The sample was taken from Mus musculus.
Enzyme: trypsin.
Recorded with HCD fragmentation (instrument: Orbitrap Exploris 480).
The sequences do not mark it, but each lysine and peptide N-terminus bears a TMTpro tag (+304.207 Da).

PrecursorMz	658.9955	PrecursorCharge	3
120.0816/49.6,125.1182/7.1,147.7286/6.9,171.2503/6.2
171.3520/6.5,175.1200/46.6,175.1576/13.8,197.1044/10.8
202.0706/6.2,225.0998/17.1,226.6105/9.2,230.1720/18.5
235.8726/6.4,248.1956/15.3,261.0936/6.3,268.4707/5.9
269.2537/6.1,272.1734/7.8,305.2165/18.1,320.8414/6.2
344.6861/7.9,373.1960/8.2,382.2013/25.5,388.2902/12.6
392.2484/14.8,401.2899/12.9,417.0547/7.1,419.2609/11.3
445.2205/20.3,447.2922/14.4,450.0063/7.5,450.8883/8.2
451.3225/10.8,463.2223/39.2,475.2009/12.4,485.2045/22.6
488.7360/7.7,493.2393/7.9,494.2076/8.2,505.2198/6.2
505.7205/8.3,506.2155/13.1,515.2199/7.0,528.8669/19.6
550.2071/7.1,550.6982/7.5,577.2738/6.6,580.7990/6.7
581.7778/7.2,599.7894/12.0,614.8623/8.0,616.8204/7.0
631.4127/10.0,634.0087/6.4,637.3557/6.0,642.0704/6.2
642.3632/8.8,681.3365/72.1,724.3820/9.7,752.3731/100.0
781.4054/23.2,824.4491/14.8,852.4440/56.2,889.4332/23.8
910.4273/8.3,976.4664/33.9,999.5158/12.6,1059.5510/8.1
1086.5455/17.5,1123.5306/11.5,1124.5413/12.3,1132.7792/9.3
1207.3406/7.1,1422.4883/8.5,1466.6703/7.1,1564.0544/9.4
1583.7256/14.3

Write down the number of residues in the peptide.
It contains 17 residues.

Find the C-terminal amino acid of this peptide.
R, that is, arginine.

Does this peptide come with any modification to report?
Negative.

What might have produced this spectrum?
- STGSSGAFSHAGSQFSR 0.99

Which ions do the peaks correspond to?
y1+ +R 175.12 | y6+ 681.34 | y7+ +A 752.37 | y8+ +H 889.43 | y8++ 445.22 | y9+ +S 976.47 | y9++ 488.74 | y10+ +F 1123.53 | y16+ 1583.73 | b1+ +S 392.25 | b4+ +TGS 637.36 | b5+ +S 724.38 | b6+ +G 781.41 | b7+ +A 852.44 | b8+ +F 999.52 | b9+ +S 1086.55 | a7+ 824.45 | int. SH-CO 197.10 | int. SH 225.10 | immonium F 120.08 | cleaved tag 305.22 | y10+ iso1 1124.54